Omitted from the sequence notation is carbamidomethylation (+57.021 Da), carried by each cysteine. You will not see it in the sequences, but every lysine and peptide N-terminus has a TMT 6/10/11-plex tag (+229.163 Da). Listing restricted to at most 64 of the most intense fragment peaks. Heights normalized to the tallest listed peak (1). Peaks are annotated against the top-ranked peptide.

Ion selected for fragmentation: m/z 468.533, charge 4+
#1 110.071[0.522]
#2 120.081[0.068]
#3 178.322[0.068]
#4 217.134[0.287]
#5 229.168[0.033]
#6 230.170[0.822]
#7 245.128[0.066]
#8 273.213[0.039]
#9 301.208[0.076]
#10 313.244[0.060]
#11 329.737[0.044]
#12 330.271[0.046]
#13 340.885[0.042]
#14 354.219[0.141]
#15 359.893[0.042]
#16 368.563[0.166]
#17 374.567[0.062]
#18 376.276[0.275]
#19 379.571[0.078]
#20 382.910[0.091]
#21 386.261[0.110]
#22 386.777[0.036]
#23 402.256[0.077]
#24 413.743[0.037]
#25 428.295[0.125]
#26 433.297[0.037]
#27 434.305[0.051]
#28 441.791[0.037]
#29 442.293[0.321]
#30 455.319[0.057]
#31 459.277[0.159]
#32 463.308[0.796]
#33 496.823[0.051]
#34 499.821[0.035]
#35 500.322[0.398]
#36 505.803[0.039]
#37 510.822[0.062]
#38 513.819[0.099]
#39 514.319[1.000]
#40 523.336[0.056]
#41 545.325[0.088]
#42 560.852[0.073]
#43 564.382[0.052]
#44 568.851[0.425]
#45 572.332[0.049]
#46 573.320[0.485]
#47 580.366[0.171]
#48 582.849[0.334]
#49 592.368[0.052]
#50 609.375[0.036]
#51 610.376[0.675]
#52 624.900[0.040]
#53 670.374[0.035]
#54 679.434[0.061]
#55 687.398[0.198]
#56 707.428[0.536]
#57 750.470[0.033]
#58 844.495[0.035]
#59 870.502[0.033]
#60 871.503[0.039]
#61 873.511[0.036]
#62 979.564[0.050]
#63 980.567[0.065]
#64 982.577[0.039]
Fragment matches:
- 376.276: y1 +K
- 463.308: y2 +S
- 610.376: y3 +F
- 707.428: y4 +P
- 354.219: y4 2+
- 844.495: y5 +H
- 301.208: b1 +A
- 402.256: b2 +T
- 459.277: b3 +G
- 573.320: b4 +N
- 670.374: b5 +P
- 514.319: b6 2+ +K
- 582.849: b7 2+ +H
- 592.368: y3-H2O
- 413.743: y5-H2O 2+
- 505.803: b6-NH3 2+
- 273.213: a1
- 545.325: a4
- 217.134: internal PF-CO
- 245.128: internal PF
- 455.319: internal PK
- 110.071: imm H
- 120.081: imm F
- 230.170: cleaved tag
Peptide: ATGNPKHPFSK 99%
Modifications: only the fixed ones; Molecular formula: C77[13C]12H142N19[15N]3O21; Bond coverage: 10 of 10; Protein: Insulin-degrading enzyme (IDE, P14735); Species: Homo sapiens; Stretches of unproven order: none

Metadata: Organism of origin: Homo sapiens. Conditions of this sample: material: cultured cells. The peptides result from digestion with trypsin. MS instrument: Orbitrap Fusion Lumos | fragmentation: HCD.